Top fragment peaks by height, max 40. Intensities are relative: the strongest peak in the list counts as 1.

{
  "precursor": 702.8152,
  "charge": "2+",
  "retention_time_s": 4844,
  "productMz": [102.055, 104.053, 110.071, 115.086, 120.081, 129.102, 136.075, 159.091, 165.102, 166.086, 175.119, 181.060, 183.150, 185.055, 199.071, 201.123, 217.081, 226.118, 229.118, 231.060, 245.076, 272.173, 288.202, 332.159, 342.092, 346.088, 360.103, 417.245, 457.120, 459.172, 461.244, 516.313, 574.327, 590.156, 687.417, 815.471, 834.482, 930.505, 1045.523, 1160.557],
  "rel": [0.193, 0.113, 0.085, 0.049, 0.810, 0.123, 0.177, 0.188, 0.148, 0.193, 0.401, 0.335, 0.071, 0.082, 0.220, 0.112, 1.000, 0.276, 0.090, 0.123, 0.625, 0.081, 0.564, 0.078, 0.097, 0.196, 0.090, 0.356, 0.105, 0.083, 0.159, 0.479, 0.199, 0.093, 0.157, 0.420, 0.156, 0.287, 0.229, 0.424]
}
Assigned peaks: 175.119 = y1 +R | 288.202 = y2 +L | 417.245 = y3 +E | 516.313 = y4 +V | 815.471 = y6 +LW | 930.505 = y7 +D | 1045.523 = y8 +D | 1160.557 = y9 +D | 245.076 = b2 +DE | 360.103 = b3 +D | 590.156 = b5 +DD | 342.092 = b3-H2O | 457.120 = b4-H2O | 217.081 = a2 | 201.123 = DL-CO internal | 229.118 = DL internal | 231.060 = DD internal | 346.088 = DDD internal | 459.172 = DDDL internal | 102.055 = Imm-E | 159.091 = Imm-W
Ranking: {"DEDDDLWVELR": "99%"}
PTMs: none | Error: -3.3 ppm | Bonds covered: 8 of 10 | From protein: Syntaxin-binding protein 2 (STXBP2, Q15833) | Residues: 282-292 | Residues whose order the peaks leave open: D1-E2, L6-W7

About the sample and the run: Sample from Homo sapiens. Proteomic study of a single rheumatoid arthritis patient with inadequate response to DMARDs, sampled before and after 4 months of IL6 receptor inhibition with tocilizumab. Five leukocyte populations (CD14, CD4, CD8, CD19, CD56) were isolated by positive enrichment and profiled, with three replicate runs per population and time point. Fragmentation: HCD.